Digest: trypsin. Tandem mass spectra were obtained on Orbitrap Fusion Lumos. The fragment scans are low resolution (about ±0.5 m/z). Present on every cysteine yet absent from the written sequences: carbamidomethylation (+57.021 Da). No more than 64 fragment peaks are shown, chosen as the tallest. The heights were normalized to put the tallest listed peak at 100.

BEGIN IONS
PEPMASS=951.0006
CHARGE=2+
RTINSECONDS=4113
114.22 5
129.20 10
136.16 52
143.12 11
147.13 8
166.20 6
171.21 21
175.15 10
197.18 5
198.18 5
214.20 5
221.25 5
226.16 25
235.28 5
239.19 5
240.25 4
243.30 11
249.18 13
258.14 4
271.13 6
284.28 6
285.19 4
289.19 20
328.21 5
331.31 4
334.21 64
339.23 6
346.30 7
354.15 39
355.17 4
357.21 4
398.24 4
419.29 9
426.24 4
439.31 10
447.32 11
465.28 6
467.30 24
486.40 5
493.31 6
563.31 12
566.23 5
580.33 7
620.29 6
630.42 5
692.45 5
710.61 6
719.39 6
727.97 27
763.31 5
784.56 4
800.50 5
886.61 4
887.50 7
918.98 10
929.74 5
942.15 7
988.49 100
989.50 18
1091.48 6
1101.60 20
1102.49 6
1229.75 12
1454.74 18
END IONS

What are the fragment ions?
y(1) +R (175.15) | y(5) (563.31) | y(6) +E (692.45) | y(7) +A (763.31) | y(9) +PQ (988.49) | y(10) +L (1101.60) | y(11) +Q (1229.75) | y(13) +PQ (1454.74) | y(13)²⁺ (727.97) | y(14)²⁺ +L (784.56) | b(2) +VA (171.21) | b(3) +Y (334.21) | b(4) +L (447.32) | b(7) +PQQ (800.50) | y(3)-H2O (357.21) | a(2) (143.12) | a(4) (419.29) | prec-H2O²⁺ (942.15) | imm(Y) (136.16) | y(9) 13C (989.50) | y(10) 13C (1102.49)

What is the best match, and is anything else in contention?
VAYLPQQLPQAEGMTVR 99%

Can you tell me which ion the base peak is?
You are looking at y(9) at m/z 988.49, which corresponds to the last 9 residues (PQAEGMTVR), charge 1+.

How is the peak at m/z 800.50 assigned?
The ion b(7) accounts for m/z 800.50: the first 7 residues (VAYLPQQ), charge 1+.